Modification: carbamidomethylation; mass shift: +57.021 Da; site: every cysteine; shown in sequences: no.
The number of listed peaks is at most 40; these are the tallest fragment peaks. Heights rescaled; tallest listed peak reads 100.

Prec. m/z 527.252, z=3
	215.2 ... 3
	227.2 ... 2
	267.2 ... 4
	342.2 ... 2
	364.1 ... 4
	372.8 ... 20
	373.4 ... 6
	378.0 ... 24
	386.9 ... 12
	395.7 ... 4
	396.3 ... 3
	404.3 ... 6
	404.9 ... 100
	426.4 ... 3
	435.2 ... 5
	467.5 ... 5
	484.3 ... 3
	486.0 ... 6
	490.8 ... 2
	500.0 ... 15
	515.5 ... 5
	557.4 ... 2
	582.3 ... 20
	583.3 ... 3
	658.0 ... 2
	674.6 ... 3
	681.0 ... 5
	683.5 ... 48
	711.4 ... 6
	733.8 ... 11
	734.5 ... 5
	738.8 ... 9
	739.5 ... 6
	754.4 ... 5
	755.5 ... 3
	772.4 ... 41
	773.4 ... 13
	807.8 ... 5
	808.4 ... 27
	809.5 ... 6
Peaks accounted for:
mz,ion
267.2,y2
396.3,y3
582.3,y5
711.4,y6
808.4,y7
404.9,y7^2
683.5,y11^2
733.8,y12^2
215.2,b2
772.4,b6
386.9,b6^2
435.2,b7^2
500.0,b8^2
557.4,b9^2
754.4,b6-H2O
378.0,b6-H2O^2
583.3,y5 M+1
755.5,b6-H2O M+1
773.4,b6 M+1
809.5,y7 M+1
Shortlist:
1. LTWHAYPEDAENK(+6) (firm)
Mods: a heavy SILAC label on K13
Molecular formula: C65[13C]6H100N18O23
Backbone bonds with an ion: 8 of 12
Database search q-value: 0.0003
From protein: Chromobox protein homolog 5 (Cbx5, Q61686)
Location: 172-184
Measured neutral mass: 1578.734 Da

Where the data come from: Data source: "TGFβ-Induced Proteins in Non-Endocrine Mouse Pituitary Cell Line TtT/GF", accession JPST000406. Species: Mus musculus. Experimental condition: strain: TtT/GF; material: cultured cells; silac mix: vehicle (light) and TGFβ (heavy); fraction: fraction 5. Protein digestion was performed with trypsin. MS instrument: LTQ Orbitrap. The fragment scans are low resolution (about ±0.5 m/z).